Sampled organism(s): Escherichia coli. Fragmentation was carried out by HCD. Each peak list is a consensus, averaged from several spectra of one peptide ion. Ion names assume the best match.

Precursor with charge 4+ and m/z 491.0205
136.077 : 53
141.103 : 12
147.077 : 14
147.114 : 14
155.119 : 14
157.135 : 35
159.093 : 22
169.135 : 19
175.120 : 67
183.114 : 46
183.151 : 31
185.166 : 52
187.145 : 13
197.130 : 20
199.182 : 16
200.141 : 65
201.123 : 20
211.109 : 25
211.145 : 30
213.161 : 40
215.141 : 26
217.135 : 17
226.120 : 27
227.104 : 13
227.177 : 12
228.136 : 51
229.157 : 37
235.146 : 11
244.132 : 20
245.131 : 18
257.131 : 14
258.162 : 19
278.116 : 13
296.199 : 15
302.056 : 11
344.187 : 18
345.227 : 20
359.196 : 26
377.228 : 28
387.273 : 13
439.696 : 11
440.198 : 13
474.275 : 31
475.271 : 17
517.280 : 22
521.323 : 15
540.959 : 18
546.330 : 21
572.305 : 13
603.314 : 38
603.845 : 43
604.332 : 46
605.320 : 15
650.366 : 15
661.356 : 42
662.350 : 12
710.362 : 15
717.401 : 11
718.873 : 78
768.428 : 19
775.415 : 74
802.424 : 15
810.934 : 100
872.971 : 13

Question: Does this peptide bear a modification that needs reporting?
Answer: No, there is none to report.

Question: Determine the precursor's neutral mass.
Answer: By the relation M = (m/z − 1.00728) × 4, M is 1960.053 Da.

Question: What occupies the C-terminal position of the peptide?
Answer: R (arginine).

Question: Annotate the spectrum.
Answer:
175.120: y1 +R
387.273: y3 +VL
546.330: y8^2
603.845: y9^2 +D
661.356: y10^2 +D
718.873: y11^2 +D
775.415: y12^2 +L
517.280: y12^3
810.934: y13^2 +A
540.959: y13^3
228.136: b2 +LN
710.362: y11-NH3^2
802.424: y13-NH3^2
211.109: b2-NH3
200.141: a2
159.093: imm. W

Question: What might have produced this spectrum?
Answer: {"LNIALDDDRKSFWVLR": "99%"}

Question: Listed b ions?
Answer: b2.